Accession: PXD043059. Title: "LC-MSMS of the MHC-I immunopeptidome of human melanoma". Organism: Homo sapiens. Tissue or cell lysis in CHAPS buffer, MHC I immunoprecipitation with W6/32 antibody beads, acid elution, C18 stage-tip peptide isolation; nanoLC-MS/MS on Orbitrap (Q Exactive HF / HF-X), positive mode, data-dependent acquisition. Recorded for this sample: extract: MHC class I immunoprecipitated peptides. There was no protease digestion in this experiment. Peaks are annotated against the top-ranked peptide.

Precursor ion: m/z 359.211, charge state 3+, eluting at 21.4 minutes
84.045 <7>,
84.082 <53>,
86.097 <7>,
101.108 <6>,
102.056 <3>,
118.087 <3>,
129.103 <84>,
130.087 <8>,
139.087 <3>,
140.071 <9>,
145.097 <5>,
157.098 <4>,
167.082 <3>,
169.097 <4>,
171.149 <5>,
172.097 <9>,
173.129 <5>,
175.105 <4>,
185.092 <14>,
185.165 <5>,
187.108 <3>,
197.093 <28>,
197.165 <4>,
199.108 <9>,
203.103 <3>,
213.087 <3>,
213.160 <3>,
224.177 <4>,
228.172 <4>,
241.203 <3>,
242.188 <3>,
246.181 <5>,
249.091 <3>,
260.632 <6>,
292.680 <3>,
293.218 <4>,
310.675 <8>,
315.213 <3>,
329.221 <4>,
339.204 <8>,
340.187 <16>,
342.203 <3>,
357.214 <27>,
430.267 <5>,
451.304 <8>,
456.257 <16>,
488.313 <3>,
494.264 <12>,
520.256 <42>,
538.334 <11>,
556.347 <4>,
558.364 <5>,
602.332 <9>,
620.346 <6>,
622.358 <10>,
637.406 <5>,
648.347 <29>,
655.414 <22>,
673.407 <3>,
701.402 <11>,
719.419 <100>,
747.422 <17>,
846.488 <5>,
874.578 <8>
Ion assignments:
m/z 118.087: y1+ +V
m/z 246.181: y2+ +K
m/z 494.264: y4+ +TM[Oxidation]
m/z 622.358: y5+ +K
m/z 719.419: y6+ +P
m/z 242.188: b2+ +KL
m/z 357.214: b3+ +D
m/z 342.203: b6++ +PKT
m/z 228.172: y2-H2O+
m/z 430.267: y4-CH4SO+
m/z 558.364: y5-CH4SO+
m/z 655.414: y6-CH4SO+
m/z 701.402: y6-H2O+
m/z 224.177: b2-H2O+
m/z 339.204: b3-H2O+
m/z 340.187: b3-NH3+
m/z 101.108: a1+
m/z 329.221: a3+
m/z 602.332: int(PKTM[Oxidation]K)
m/z 84.082: imm(K-NH3)
m/z 86.097: imm(L/I)
Assignment: KLDPKTM[Oxidation]KV, probability 99%
Mods: oxidation on M7
Formula: C47H86N12O14S
Cleavages seen: 7 of 8
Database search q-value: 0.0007
Protein's organism: Homo sapiens
Precursor neutral mass: 1074.611 Da
Residues the ladder does not order: K1-L2